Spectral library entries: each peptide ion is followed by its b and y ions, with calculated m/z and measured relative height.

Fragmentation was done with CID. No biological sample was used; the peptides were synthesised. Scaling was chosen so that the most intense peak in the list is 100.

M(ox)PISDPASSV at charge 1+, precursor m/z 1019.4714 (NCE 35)
460.240[100] [y5] 560.238[99] [b5]
902.392[72] [b9] 815.360[53] [b8]
728.328[42] [b7] 662.299[28] [y7]
775.383[22] [y8] 358.180[16] [b3]
575.267[14] [y6] 872.436[8] [y9]
445.212[7] [b4] 657.291[1] [b6]

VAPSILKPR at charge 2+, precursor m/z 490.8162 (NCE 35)
405.763[100] [y7(2+)] 441.282[9] [y8(2+)]
513.351[8] [y4] 810.520[8] [y7]
400.267[4] [y3] 272.172[3] [y2]
626.435[3] [y5] 357.237[2] [y6(2+)]
581.366[2] [b6] 713.467[2] [y6]
171.113[1] [b2] 468.282[1] [b5]

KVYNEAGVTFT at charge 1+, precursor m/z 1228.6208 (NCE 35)
861.446[100] [b8] 1109.563[93] [b10]
962.494[43] [b9] 634.320[18] [b5]
705.357[17] [b6] 762.378[10] [b7]
505.277[3] [b4] 391.234[2] [b3]
838.394[2] [y8] 1001.457[2] [y9]

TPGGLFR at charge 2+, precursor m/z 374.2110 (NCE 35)
323.687[100] [y6(2+)] 549.314[47] [y5]
199.108[12] [b2] 492.293[6] [y4]
646.367[5] [y6] 322.187[3] [y2]
435.271[3] [y3] 256.129[2] [b3]
175.119[1] [y1]

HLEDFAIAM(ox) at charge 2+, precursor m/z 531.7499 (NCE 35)
826.409[100] [b7] 897.446[56] [b8]
237.090[55] [y2] 713.325[20] [b6]
166.053[19] [y1] 350.174[16] [y3]
449.227[12] [b8(2+)] 642.288[6] [b5]
413.708[5] [b7(2+)] 421.212[5] [y4]
380.193[4] [b3] 495.220[2] [b4]
683.307[2] [y6]

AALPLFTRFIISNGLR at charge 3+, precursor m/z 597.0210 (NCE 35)
767.449[100] [y13(2+)] 659.383[16] [y6]
565.840[14] [b10(2+)] 823.991[10] [y14(2+)]
509.298[8] [b9(2+)] 546.299[8] [y5]
588.846[8] [y10(2+)] 622.382[8] [b11(2+)]
256.166[6] [b3] 662.380[4] [y11(2+)]
435.763[3] [b8(2+)] 459.267[3] [y4]
665.898[3] [b12(2+)] 714.419[3] [b7]
718.922[3] [y12(2+)] 772.468[3] [y7]
1017.588[3] [b9] 330.195[2] [y6(2+)]
460.272[2] [y8(2+)] 466.302[2] [b5]
538.322[2] [y9(2+)] 613.371[2] [b6]
919.536[2] [y8] 1130.672[2] [b10]
345.224[1] [y3]

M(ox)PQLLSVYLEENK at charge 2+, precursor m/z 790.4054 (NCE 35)
981.489[100] [y8] 1094.573[76] [y9]
1207.657[34] [y10] 599.322[26] [b5]
894.457[25] [y7] 632.325[22] [y5]
795.388[21] [y6] 486.238[19] [b4]
519.241[19] [y4] 1335.715[16] [y11]
668.361[14] [y11(2+)] 373.154[10] [b3]
716.888[10] [y12(2+)] 390.198[7] [y3]
1190.613[7] [b10] 1319.655[7] [b11]
261.156[6] [y2] 686.354[6] [b6]
948.486[6] [b8] 1061.570[6] [b9]
1432.768[4] [y12] 245.095[3] [b2]
1433.698[3] [b12] 491.248[1] [y8(2+)]
604.332[1] [y10(2+)]

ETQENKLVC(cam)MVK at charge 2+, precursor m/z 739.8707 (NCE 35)
675.349[100] [y11(2+)] 537.252[88] [y4]
991.543[56] [y8] 636.321[50] [y5]
749.405[50] [y6] 617.284[44] [b10(2+)]
624.826[38] [y10(2+)] 942.489[31] [b8]
1120.585[31] [y9] 877.500[25] [y7]
551.763[19] [b9(2+)] 843.421[19] [b7]
1102.520[19] [b9] 1332.629[19] [b11]
246.181[12] [y2] 377.222[12] [y3]
496.275[12] [y8(2+)] 602.242[12] [b5]
666.818[12] [b11(2+)] 1233.560[12] [b10]
488.199[6] [b4]

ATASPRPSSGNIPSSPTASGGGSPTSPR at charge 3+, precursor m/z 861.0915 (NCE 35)
721.847[100] [y16(2+)] 1139.580[70] [b12]
1171.570[28] [y13] 902.433[22] [y10]
557.304[21] [y5] 815.401[21] [y9]
1012.985[19] [b23(2+)] 1442.687[19] [y16]
840.421[18] [b18(2+)] 586.289[17] [y13(2+)]
705.852[14] [b15(2+)] 570.294[13] [b12(2+)]
883.937[12] [b19(2+)] 1026.496[10] [b11]
758.379[9] [y8] 804.902[9] [b17(2+)]
912.453[9] [b10] 1155.552[9] [b26(2+)]
1410.697[8] [b15] 701.358[7] [y7]
973.470[7] [y11] 778.389[6] [y17(2+)]
940.958[6] [b21(2+)] 1112.035[6] [b25(2+)]
513.752[5] [b11(2+)] 644.336[5] [y6]
969.469[5] [b22(2+)] 999.480[4] [y22(2+)]
1258.602[4] [y14] 272.172[3] [y2]
584.315[3] [b6] 618.820[3] [b13(2+)]
629.805[3] [y14(2+)] 662.336[3] [b14(2+)]
754.379[3] [b16(2+)] 1074.517[3] [y12]
1126.057[3] [y24(2+)] 1323.665[3] [b14]
1345.634[3] [y15] 359.204[2] [y3]
768.400[2] [b8] 1169.573[1] [y25(2+)]

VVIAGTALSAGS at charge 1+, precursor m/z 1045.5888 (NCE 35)
734.368[100] [y9] 940.546[72] [b11]
725.456[56] [b8] 883.525[55] [b10]
847.452[51] [y10] 812.488[30] [b9]
663.331[28] [y8] 612.372[25] [b7]
541.334[3] [b6] 606.309[1] [y7]

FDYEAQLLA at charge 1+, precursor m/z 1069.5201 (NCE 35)
980.472[100] [b8] 867.388[43] [b7]
754.304[8] [b6] 922.452[6] [y8]
807.425[2] [y7] 555.209[1] [b4]

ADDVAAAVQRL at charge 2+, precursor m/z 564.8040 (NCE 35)
499.257[100] [b10(2+)] 515.330[42] [y4]
728.441[39] [y7] 586.367[38] [y5]
657.404[38] [y6] 416.262[33] [y3]
614.278[30] [b7] 543.241[28] [b6]
713.346[27] [b8] 472.204[25] [b5]
288.203[15] [y2] 401.167[14] [b4]
841.405[12] [b9] 302.098[10] [b3]
529.285[3] [y10(2+)] 827.510[3] [y8]
997.506[3] [b10] 187.071[2] [b2]
293.687[2] [y5(2+)] 942.537[2] [y9]
329.206[1] [y6(2+)] 414.259[1] [y8(2+)]